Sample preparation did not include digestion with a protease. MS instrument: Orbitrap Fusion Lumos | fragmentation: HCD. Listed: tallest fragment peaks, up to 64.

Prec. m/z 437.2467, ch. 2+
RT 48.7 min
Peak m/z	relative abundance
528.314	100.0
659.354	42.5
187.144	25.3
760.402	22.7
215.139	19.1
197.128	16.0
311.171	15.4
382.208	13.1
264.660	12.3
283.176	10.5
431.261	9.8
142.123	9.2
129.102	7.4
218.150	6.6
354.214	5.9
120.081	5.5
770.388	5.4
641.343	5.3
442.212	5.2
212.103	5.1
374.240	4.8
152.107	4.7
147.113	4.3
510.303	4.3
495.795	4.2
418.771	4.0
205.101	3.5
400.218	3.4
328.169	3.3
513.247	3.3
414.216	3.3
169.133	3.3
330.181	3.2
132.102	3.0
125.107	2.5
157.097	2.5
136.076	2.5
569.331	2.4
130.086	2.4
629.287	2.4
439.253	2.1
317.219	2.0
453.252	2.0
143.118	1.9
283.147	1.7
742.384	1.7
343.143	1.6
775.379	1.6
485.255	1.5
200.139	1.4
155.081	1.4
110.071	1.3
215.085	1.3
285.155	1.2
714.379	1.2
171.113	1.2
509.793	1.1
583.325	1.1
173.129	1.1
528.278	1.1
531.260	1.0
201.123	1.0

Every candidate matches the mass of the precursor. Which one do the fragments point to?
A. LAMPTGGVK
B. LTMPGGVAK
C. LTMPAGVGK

B (LTMPGGVAK). Matching the b and y ions to the spectrum gives 2 for A, 11 for B and 8 for C.

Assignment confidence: 0.99
Ion assignments: 528.314 [y6]; 659.354 [y7]; 187.144 [a2]; 760.402 [y8]; 215.139 [b2]; 197.128 [b2-H2O]; 311.171 [PGGV internal]; 382.208 [PGGVA internal]; 264.660 [y6²⁺]; 431.261 [y5]; 129.102 [y1-H2O]; 218.150 [y2]; 212.103 [PGG internal]; 374.240 [y4]; 147.113 [y1]; 328.169 [b3-H2O]; 330.181 [y7²⁺]; 157.097 [GV internal]; 130.086 [y1-NH3]; 317.219 [y3]; 143.118 [VA-CO internal]; 742.384 [y8-H2O]; 343.143 [MPGG internal]; 200.139 [y2-H2O]; 155.081 [PG internal]; 285.155 [GGVA internal]; 171.113 [VA internal]; 201.123 [y2-NH3]